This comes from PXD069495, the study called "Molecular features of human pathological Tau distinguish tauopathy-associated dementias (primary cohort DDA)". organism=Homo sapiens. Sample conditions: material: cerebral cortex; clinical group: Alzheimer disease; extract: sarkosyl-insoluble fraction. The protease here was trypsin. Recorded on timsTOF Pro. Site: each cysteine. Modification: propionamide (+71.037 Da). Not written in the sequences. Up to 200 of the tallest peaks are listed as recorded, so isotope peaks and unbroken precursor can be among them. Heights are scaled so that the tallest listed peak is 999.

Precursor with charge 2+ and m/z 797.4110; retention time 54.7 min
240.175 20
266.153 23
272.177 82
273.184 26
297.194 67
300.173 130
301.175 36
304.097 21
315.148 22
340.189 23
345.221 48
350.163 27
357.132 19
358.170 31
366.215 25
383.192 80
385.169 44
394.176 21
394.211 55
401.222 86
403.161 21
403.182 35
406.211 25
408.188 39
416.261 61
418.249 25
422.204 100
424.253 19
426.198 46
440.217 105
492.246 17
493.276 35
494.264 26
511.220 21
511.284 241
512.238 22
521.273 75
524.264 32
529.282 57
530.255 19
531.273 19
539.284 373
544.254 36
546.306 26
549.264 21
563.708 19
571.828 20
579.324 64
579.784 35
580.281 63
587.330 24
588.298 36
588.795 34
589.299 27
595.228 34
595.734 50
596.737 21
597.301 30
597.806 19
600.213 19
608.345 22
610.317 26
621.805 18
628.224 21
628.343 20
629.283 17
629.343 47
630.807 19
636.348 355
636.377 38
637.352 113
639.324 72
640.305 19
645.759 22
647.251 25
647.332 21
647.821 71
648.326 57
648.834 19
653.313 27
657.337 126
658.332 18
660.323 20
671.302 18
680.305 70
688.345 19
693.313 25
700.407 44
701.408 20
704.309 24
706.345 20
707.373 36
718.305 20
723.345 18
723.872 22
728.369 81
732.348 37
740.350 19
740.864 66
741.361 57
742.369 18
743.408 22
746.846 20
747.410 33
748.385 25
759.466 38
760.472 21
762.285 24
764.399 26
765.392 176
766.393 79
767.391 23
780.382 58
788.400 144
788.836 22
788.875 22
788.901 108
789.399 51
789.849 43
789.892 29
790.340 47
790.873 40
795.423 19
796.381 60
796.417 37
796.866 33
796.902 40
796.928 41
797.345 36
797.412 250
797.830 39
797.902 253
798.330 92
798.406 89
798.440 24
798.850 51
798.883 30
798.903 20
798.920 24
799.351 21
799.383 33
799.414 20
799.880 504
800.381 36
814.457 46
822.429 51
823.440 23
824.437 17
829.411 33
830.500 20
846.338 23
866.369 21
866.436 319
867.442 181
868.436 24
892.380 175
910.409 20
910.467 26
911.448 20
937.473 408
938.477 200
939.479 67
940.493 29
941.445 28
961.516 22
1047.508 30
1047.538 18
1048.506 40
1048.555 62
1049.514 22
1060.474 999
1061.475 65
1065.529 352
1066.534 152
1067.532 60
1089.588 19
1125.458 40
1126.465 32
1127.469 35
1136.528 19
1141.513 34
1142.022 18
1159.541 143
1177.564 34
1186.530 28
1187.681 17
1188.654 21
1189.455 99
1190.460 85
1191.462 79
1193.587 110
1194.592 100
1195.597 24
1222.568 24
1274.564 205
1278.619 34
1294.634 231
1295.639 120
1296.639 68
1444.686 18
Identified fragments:
272.177  a2
300.173  b2
301.175  b2 M+1
345.221  y3
358.170  internal TQQ
383.192  y7²⁺
401.222  b3
416.261  y4
524.264  y10-H2O²⁺
529.282  b4
544.254  internal WTQQ
579.324  y5
588.298  y11-H2O²⁺
588.795  y11-H2O²⁺ M+1
589.299  y11-H2O²⁺ M+2
597.301  y11²⁺
597.806  y11²⁺ M+1
629.343  a5
636.348  y6
637.352  y6 M+1
639.324  b5-H2O
640.305  b5-NH3
647.821  y12²⁺
648.326  y12²⁺ M+1
657.337  b5
728.369  b6
732.348  y13-NH3²⁺
740.864  y13²⁺
741.361  y13²⁺ M+1
765.392  y7
766.393  y7 M+1
767.391  y7 M+2
788.400  p-H2O²⁺
788.875  p-NH3²⁺
788.901  p-H2O²⁺ M+1
789.399  p-H2O²⁺ M+2
829.411  b7
866.436  y8
867.442  y8 M+1
937.473  y9
938.477  y9 M+1
939.479  y9 M+2
941.445  b8-NH3
1047.508  y10-H2O
1048.506  y10-NH3
1049.514  y10-NH3 M+1
1065.529  y10
1066.534  y10 M+1
1067.532  y10 M+2
1193.587  y11
1194.592  y11 M+1
1195.597  y11 M+2
1294.634  y12
1295.639  y12 M+1
1296.639  y12 M+2
ID: LWTQQATEGYAGIR
Conf.: 0.99
Could also be: n/a
Modified residues: none
Molecular formula: C71H108N20O22
Precursor error: +8.0 ppm
Explained intensity: 40%
Residues the ladder does not order: G12-R14